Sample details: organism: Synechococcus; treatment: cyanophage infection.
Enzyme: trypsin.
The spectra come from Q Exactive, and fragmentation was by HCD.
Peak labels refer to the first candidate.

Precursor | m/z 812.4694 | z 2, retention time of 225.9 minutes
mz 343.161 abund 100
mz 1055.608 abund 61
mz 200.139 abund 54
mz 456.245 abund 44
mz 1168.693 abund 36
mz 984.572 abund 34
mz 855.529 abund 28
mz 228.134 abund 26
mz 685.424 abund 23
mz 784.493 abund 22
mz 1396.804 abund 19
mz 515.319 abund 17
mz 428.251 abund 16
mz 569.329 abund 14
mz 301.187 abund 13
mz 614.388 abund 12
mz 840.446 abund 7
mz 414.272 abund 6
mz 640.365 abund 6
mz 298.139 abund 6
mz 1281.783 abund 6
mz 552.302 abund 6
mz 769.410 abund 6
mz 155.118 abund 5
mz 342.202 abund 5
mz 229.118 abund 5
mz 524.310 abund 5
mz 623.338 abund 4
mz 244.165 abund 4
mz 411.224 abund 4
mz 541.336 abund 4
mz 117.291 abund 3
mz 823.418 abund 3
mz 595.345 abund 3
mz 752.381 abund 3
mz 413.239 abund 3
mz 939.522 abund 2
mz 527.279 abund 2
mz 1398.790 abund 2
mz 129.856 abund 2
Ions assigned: 244.165: y(2) +PK, 301.187: y(3) +G, 414.272: y(4) +L, 515.319: y(5) +T, 614.388: y(6) +V, 685.424: y(7) +A, 784.493: y(8) +V, 855.529: y(9) +A, 984.572: y(10) +E, 1055.608: y(11) +A, 1168.693: y(12) +L, 1281.783: y(13) +I, 1396.804: y(14) +D, 228.134: b(2) +(+57.02)-GI, 343.161: b(3) +D, 456.245: b(4) +I, 569.329: b(5) +L, 640.365: b(6) +A, 769.410: b(7) +E, 840.446: b(8) +A, 939.522: b(9) +V, 200.139: a(2), 428.251: a(4), 541.336: a(5), 229.118: internal ID, 342.202: internal IDI, 413.239: internal DILA
Putative IDs:
1) (+57.02)-GIDILAEAVAVTLGPK (50%)
Precursor neutral mass: 1622.924 Da